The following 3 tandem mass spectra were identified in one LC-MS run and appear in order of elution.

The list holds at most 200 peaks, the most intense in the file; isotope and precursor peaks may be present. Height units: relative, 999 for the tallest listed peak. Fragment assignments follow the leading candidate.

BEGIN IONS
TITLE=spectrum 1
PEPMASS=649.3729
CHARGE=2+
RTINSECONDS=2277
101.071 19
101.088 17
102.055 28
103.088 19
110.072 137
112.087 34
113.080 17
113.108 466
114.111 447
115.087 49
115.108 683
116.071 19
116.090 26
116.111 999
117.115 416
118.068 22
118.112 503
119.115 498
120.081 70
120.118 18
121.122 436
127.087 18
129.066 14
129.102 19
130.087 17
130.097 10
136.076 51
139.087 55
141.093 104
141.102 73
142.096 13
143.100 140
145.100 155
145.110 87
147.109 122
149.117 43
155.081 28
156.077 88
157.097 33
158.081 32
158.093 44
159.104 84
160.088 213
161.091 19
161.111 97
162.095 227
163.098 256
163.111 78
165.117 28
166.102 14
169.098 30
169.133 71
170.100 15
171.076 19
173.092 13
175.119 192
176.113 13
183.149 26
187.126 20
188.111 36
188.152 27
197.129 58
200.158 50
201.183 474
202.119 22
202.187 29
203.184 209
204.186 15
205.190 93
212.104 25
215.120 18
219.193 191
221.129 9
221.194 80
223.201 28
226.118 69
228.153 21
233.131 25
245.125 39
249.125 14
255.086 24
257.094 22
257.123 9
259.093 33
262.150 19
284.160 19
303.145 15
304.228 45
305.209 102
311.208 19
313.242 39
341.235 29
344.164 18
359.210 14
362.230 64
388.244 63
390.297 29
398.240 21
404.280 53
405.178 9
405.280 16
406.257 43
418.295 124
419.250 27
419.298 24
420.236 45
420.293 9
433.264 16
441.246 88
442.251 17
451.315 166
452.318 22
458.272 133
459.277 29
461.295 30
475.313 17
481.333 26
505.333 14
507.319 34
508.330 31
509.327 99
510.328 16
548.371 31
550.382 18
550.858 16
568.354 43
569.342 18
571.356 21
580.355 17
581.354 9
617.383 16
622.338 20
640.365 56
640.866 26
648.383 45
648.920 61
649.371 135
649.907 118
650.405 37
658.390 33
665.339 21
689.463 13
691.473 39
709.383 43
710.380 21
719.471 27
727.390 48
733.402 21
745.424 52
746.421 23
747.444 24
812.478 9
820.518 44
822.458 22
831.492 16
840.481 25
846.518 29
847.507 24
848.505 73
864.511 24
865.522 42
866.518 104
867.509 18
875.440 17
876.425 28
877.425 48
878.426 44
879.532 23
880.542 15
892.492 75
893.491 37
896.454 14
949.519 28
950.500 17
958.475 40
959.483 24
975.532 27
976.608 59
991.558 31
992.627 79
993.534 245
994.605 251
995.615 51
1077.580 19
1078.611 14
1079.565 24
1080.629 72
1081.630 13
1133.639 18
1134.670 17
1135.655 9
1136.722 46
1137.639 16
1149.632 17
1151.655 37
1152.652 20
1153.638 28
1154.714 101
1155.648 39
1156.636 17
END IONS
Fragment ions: 175.12: y1 +R, 262.15: y2 +S, 458.27: y4 +PV, 571.36: y5 +I, 658.39: y6 +S, 745.42: y7 +S, 892.49: y8 +F, 406.26: b1 +(itraq8)-T, 640.37: b3 +FS, 727.39: b4 +S, 840.48: b5 +I, 158.09: y1-NH3, 245.13: y2-NH3, 441.25: y4-NH3, 221.13: y4-NH3 2+, 709.38: b4-H2O, 822.46: b5-H2O, 112.09: immonium R-NH3, 113.11: reporter, 114.11: reporter, 115.11: reporter, 116.11: reporter, 117.12: reporter, 118.11: reporter, 119.12: reporter, 120.12: reporter, 121.12: reporter, 442.25: y4-NH3 M+1, 459.28: y4 M+1, 710.38: b4-H2O M+1, 746.42: y7 M+1, 893.49: y8 M+1
Ranked matches:
1. (itraq8)-TFSSIPVSR (prob. 0.90)

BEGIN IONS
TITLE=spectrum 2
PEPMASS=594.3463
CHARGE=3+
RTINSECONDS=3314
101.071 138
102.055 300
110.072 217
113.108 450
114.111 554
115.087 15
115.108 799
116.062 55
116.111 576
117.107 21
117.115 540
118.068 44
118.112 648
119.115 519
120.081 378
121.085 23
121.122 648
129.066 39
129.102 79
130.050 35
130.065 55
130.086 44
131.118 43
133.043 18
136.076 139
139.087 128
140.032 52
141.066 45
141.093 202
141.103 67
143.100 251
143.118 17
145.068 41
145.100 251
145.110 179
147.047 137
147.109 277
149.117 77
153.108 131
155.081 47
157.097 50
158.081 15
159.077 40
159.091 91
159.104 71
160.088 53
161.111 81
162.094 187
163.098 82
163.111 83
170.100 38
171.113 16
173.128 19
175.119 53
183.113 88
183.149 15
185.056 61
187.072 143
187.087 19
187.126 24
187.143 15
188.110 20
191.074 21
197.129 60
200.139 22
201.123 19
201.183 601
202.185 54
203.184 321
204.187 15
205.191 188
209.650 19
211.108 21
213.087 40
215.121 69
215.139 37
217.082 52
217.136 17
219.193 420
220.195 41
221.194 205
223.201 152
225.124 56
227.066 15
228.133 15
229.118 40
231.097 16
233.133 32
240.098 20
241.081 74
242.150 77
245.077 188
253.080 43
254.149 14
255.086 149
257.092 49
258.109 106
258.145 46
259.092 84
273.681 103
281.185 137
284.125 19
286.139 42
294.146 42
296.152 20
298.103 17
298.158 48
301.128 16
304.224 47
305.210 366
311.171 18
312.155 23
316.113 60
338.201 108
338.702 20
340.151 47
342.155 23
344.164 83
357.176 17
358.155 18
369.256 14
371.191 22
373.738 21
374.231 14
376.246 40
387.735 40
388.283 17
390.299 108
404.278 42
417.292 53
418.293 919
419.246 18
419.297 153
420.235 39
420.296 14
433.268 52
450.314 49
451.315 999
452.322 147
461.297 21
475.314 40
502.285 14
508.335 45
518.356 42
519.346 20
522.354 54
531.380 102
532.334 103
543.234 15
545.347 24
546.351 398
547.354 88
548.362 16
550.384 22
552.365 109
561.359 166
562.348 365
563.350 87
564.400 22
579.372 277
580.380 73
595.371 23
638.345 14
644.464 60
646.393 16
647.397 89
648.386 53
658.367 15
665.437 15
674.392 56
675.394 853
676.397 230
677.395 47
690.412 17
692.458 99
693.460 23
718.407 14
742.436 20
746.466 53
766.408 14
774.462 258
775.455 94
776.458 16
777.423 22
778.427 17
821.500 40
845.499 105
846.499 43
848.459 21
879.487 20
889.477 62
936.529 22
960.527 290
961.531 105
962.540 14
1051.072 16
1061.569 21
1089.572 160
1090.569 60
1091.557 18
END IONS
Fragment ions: 451.32: y1 +K(itraq8), 579.37: y2 +Q, 692.46: y3 +L, 821.50: y4 +E, 936.53: y5 +D, 418.29: b1 +(itraq8)-I, 546.35: b2 +Q, 675.39: b3 +E, 774.46: b4 +V, 845.50: b5 +A, 960.53: b6 +D, 1089.57: b7 +E, 562.35: y2-NH3, 658.37: b3-NH3, 390.30: a1, 518.36: a2, 647.40: a3, 746.47: a4, 1061.57: a7, 286.14: internal-VAD, 298.10: internal-ADE-H2O, 316.11: internal-ADE, 357.18: internal-QEV, 371.19: internal-ELQ, 101.07: immonium Q, 102.06: immonium E, 305.21: cleaved tag, 113.11: reporter, 114.11: reporter, 115.11: reporter, 116.11: reporter, 117.11: reporter, 117.12: reporter, 118.11: reporter, 119.12: reporter, 121.12: reporter, 419.30: b1 M+1, 452.32: y1 M+1, 547.35: b2 M+1, 548.36: b2 M+2, 563.35: y2-NH3 M+1, 580.38: y2 M+1, 676.40: b3 M+1, 677.40: b3 M+2, 693.46: y3 M+1, 846.50: b5 M+1, 961.53: b6 M+1, 962.54: b6 M+2, 1090.57: b7 M+1
Ranked matches:
1. (itraq8)-IQEVADELQK(itraq8) (prob. 0.99)

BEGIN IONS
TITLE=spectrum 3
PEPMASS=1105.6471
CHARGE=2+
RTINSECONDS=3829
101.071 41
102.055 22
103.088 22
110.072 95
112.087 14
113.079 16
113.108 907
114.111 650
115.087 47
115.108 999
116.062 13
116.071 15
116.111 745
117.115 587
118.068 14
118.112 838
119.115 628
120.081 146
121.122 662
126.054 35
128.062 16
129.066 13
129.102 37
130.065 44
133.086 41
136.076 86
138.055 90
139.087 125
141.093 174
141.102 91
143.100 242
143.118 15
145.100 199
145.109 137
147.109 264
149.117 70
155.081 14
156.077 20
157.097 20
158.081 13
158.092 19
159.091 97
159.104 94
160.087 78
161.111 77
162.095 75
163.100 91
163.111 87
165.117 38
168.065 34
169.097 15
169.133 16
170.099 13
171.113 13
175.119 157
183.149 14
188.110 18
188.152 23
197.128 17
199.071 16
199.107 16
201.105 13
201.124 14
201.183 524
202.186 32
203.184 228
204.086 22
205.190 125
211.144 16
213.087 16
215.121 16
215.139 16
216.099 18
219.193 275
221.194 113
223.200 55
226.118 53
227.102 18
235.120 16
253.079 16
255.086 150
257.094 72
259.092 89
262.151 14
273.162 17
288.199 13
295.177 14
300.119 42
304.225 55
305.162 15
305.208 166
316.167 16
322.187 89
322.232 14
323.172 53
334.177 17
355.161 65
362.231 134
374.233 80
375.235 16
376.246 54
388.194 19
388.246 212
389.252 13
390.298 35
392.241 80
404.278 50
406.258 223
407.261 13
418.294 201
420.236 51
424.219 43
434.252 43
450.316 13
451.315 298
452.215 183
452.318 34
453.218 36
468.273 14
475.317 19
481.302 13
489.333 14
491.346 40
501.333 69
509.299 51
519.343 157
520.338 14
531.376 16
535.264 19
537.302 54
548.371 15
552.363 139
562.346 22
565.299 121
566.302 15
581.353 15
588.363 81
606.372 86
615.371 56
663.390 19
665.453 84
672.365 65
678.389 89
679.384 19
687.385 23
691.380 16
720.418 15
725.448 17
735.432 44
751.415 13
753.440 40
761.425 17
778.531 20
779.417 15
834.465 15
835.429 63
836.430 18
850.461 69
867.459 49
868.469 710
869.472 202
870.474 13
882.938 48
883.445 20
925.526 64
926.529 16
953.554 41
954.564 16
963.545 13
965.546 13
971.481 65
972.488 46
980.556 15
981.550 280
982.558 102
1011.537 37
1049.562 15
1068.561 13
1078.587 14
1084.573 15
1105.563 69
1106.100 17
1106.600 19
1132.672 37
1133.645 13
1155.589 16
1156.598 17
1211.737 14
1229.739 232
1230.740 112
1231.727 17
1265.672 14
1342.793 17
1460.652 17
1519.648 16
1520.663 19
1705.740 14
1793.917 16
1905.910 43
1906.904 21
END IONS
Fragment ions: 451.32: y1 +K(itraq8), 552.36: y2 +T, 778.53: y4 +IL, 1132.67: y7 +PQE, 1229.74: y8 +P, 615.37: y8 2+, 406.26: b1 +(itraq8)-T, 519.34: b2 +I, 606.37: b3 +S, 753.44: b4 +F, 868.47: b5 +D, 981.55: b6 +I, 720.42: y10-H2O 2+, 501.33: b2-H2O, 588.36: b3-H2O, 735.43: b4-H2O, 850.46: b5-H2O, 963.55: b6-H2O, 491.35: a2, 725.45: a4, 953.55: a6, 323.17: internal-PPQ, 355.16: internal-PQE, 452.22: internal-PPQE, 565.30: internal-PPQEI, 101.07: immonium Q, 102.06: immonium E, 305.21: cleaved tag, 113.11: reporter, 114.11: reporter, 115.11: reporter, 116.11: reporter, 117.12: reporter, 118.11: reporter, 119.12: reporter, 121.12: reporter, 407.26: b1 M+1, 452.32: y1 M+1, 453.22: internal-PPQE M+1, 566.30: internal-PPQEI M+1, 869.47: b5 M+1, 870.47: b5 M+2, 954.56: a6 M+1, 982.56: b6 M+1, 1230.74: y8 M+1
Ranked matches:
1. (itraq8)-TISFDIPPQEILTK(itraq8) (prob. 0.99)

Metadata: The origin of the sample is Homo sapiens. Sample details: material: uterosacral ligament connective tissue. For digestion, trypsin was used. Tandem mass spectra were obtained on Q Exactive.